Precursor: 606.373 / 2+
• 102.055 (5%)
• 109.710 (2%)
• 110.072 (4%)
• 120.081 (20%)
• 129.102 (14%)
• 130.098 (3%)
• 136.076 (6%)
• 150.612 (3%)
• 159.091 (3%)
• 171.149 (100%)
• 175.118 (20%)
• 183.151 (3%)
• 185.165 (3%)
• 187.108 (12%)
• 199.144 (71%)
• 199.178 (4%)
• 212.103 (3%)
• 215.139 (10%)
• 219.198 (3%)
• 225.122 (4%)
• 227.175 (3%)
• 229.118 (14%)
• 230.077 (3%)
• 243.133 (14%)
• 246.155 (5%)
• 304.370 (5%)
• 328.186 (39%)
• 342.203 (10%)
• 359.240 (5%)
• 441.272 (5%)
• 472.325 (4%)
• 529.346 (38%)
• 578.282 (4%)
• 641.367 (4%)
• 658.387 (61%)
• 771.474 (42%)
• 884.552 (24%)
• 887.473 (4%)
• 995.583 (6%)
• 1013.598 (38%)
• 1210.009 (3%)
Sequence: VVELIEGLLAR
Estimated confidence: confident, 99%
Monoisotopic mass: 1210.7285 Da
Bonds covered: 9 of 10
Neutral mass: 1210.731 Da
Order not fixed by the main ion series: none
Fragment matches:
102.055  E immonium
171.149  a2
175.118  y1
199.144  b2
215.139  internal-EL-CO
225.122  internal-EL-H2O
227.175  internal-LI
229.118  internal-VE
243.133  internal-EL
246.155  y2
328.186  b3
342.203  internal-VEL
359.240  y3
441.272  b4
472.325  y4
529.346  y5
641.367  y6-NH3
658.387  y6
771.474  y7
884.552  y8
995.583  y9-H2O
1013.598  y9

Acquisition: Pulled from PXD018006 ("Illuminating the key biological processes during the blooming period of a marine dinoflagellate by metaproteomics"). In terms of species, the sample is from Prorocentrum donghaiense. Conditions of this sample: material: cells (field phytoplankton); setting: coastal sea, dinoflagellate bloom area; extract: tryptic peptides, high-pH reversed-phase fraction. Digest: trypsin. Which instrument and fragmentation? Q Exactive HF and HCD.